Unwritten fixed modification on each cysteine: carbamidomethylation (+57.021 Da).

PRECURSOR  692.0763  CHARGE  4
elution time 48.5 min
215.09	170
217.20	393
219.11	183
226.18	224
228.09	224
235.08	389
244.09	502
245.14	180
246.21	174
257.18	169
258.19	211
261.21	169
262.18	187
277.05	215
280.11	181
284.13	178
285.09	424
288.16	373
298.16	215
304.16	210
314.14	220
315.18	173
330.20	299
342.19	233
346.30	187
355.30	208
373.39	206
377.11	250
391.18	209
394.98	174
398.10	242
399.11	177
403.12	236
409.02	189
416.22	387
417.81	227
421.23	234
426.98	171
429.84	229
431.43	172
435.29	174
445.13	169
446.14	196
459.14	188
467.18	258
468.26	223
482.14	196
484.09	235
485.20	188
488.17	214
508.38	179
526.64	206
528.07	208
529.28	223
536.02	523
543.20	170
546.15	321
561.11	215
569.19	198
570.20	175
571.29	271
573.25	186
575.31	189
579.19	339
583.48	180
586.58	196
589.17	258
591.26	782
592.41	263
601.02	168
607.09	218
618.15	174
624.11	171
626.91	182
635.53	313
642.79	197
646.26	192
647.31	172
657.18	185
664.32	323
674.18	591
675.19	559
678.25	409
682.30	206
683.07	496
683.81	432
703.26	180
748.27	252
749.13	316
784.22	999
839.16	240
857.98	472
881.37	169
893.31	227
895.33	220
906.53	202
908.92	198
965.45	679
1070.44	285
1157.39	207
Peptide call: SM(ox)WEGASSEAFADQYEQLKPSFIK - fairly confident
Formula: C124H181N29O41S | Monoisotopic mass: 2764.2690 Da | Error: +2.5 ppm | Explained intensity: 16% | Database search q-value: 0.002 | Species: Bacillus subtilis | Measured neutral mass: 2764.276 Da
Peaks accounted for:
m/z 235.08: b2
m/z 403.12: b3-H2O
m/z 421.23: b3
m/z 589.17: b5-H2O
m/z 591.26: y5
m/z 592.41: y5 M+1
m/z 607.09: b5
m/z 626.91: b12-H2O^2+ or y10^2+
m/z 635.53: b12^2+
m/z 678.25: b6
m/z 784.22: y13^2+

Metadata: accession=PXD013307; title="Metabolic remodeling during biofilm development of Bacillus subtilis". Sample organism: Bacillus subtilis subsp. subtilis NCIB 3610 = ATCC 6051 = DSM 10. Sample details: strain: NCIB 3610; material: pellicle biofilm cells; time: 32 h. The peptides come from proteins digested with trypsin. Ion dissociation was performed by HCD. Fragment masses are of low resolution, good to about 0.5 m/z.